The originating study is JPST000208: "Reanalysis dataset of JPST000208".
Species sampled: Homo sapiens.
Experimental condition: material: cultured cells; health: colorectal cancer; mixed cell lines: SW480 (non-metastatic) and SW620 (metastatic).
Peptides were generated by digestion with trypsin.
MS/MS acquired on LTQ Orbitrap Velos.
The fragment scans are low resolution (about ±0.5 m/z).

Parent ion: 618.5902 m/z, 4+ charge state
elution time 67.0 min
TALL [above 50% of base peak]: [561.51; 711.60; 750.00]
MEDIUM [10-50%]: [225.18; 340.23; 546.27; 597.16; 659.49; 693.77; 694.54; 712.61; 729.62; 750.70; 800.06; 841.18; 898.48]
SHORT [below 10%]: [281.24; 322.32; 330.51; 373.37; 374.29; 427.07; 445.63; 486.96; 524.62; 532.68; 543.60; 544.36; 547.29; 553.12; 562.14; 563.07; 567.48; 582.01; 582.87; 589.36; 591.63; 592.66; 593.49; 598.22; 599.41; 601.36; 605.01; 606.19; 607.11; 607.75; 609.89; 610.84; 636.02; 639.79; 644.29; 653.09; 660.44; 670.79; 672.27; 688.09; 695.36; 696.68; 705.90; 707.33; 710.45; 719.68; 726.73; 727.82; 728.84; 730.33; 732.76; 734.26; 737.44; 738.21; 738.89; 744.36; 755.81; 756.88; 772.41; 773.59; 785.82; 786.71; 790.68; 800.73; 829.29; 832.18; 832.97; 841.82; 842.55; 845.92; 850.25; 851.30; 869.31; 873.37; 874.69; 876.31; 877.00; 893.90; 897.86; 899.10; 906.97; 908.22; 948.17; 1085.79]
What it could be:
- SHDPEEAIRHDVIVTIITAAKR	99%
Modifications: none
Elemental formula: C107H179N33O34
Monoisotopic mass: 2470.3292 Da
Mass error: +1.0 ppm
Share of listed intensity explained: 48%
Source protein: Sister chromatid cohesion protein PDS5 homolog A (PDS5A, Q29RF7)
Residues: 369-390
Order not shown by the fragments: S1-H2, P4-E6, A7-V12, T15-I16, T18-A19, A20-R22
Assigned peaks: y3 (374.29) | y5 (546.27) | y6 (659.49) | y10 (1085.79) | y19^3 (711.60) | y20^3 (750.00) | b2 (225.18) | b3 (340.23) | b6 (695.36) | b12^2 (693.77) | b13^2 (750.70) | b14^2 (800.06) | b15-H2O^3 (561.51) | y5 isotope (547.29) | y6 isotope (660.44)